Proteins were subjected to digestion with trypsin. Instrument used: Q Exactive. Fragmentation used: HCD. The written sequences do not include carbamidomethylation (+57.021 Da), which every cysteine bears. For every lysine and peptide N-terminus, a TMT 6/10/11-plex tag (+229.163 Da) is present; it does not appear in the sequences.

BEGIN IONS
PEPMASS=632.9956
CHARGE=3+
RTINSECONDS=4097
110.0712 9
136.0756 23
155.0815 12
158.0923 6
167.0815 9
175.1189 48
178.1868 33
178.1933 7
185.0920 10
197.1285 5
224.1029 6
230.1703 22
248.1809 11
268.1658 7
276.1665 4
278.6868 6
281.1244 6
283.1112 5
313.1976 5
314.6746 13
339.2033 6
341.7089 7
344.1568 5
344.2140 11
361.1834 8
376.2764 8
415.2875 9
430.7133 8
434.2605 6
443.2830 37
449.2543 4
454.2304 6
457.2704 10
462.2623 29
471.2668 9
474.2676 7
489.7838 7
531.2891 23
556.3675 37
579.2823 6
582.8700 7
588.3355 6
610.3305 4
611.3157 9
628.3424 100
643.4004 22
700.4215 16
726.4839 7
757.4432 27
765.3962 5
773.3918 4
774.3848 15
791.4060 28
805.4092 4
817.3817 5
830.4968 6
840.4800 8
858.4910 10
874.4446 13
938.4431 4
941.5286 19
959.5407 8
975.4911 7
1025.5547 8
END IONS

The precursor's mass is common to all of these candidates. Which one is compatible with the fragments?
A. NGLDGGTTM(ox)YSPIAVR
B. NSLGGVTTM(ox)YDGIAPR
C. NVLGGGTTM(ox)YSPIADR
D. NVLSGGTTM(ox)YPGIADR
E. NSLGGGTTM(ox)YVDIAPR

Answer D: NVLSGGTTM(ox)YPGIADR. Matched b and y ion counts: 2 for A, 9 for B, 6 for C, 16 for D and 2 for E.

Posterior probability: 0.99
Ion assignments: y6+ at 628.34, y1+ at 175.12, b2+ at 443.28, b3+ at 556.37, y7+ at 791.41, b6+ at 757.44, y5+ at 531.29, immonium Y at 136.08, b4+ at 643.40, intact tag at 230.17, b8-H2O+ at 941.53, b5+ at 700.42, y7-NH3+ at 774.38, y6++ at 314.67, y8-CH4SO+ at 874.44, internal-PG at 155.08, b1+ at 344.21, b7+ at 858.49, a2+ at 415.29, y6-NH3+ at 611.32, y3+ at 361.18, b7-H2O+ at 840.48, b8+ at 959.54, internal-PGI at 268.17, y9-CH4SO+ at 975.49, y4+ at 474.27, y1-NH3+ at 158.09, internal-PGIA at 339.20, a7+ at 830.50, internal-PGIAD at 454.23, y3-NH3+ at 344.16, y6-H2O+ at 610.33, y8+ at 938.44, y7-H2O+ at 773.39